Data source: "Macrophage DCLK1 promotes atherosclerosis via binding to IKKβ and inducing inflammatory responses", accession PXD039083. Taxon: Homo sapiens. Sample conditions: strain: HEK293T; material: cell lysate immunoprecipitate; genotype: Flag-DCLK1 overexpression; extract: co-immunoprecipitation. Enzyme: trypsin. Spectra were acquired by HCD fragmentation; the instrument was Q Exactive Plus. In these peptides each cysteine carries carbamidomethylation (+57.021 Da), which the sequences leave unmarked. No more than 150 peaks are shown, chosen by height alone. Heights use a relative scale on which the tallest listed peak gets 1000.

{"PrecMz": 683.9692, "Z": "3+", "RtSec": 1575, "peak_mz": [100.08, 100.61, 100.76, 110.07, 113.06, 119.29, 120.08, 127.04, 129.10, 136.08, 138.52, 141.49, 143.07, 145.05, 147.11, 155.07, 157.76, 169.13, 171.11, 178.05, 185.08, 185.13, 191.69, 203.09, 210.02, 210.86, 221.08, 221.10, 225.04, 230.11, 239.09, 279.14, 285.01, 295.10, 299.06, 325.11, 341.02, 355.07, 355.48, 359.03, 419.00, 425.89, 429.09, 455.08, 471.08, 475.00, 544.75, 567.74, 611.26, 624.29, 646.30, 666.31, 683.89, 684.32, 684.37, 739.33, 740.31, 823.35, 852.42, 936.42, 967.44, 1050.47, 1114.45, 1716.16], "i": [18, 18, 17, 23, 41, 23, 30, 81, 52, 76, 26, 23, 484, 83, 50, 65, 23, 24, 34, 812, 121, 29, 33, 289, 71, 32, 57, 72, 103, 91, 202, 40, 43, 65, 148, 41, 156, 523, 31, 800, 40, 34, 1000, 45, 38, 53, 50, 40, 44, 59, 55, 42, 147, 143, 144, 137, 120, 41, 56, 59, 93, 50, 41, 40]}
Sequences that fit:
* IACHEEPVM[Oxidation]DLDFDSQK [very likely, 90%]
Molecular formula: C86H132N22O32S2; Calculated monoisotopic mass: 2048.8819 Da; Precursor mass error: +1.9 ppm; Bond coverage: 9 of 16; Protein match: Guanine nucleotide-binding protein subunit beta-like protein 1 (GNB1L, Q9BYB4)
Interpreted peaks: imm H at 110.07; imm F at 120.08; y1-H2O at 129.10; y1 at 147.11; b2 at 185.13; y4-H2O++ at 230.11; b5 at 611.26; y5 at 624.29; y6 at 739.33; b6 at 740.31; y7 at 852.42; b8 at 936.42; y8 at 967.44